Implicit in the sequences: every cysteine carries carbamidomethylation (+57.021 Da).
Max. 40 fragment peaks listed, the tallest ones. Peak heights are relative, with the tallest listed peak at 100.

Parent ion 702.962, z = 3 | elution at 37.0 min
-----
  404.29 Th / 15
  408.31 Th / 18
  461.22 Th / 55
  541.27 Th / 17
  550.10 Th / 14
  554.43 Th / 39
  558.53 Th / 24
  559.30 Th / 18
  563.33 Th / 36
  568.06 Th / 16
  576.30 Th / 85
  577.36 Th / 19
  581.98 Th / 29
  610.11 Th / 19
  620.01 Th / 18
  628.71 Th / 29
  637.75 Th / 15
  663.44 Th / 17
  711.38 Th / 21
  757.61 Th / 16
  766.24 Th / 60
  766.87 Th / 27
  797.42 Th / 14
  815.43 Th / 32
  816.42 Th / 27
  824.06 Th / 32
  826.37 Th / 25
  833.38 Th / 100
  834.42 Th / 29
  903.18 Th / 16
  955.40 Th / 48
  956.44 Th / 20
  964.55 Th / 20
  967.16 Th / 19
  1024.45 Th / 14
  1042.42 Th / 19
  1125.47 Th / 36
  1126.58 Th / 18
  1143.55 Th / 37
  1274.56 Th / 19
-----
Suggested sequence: RFDYEDESTMQEDGTQR, probability 0.99
Modifications: none
Chemical formula: C85H127N25O36S
Intensity explained: 67%
Measured neutral mass: 2105.864 Da
Stretches of unproven order: R1-E5, Q11-E12, Q16-R17
Ion assignments:
833.38	y7
576.30	y5
766.24	b12^2
461.22	y4
955.40	b7
1143.55	b9
563.33	b9-18^2
1125.47	b9-18
824.06	b13^2
834.42	y7 M+1
826.37	b6
711.38	b5
964.55	y8
956.44	b7 M+1
967.16	b16^2 or y16-18^2
1274.56	b10
1042.42	b8
577.36	y5 M+1
1126.58	b9-18 M+1
903.18	b15^2
637.75	b10^2
404.29	y3
1024.45	b8-18

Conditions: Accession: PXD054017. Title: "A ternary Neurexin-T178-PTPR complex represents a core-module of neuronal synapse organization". Species listed for the study: Mus musculus and Rattus norvegicus. Experimental condition: material: brain membrane fraction; treatment: affinity purification with anti-NRX1-3; method: Orbitrap Elite, CID top10. The proteins were cleaved with trypsin. The fragmentation method was CID. MS2 resolution: low (0.5 m/z tolerance).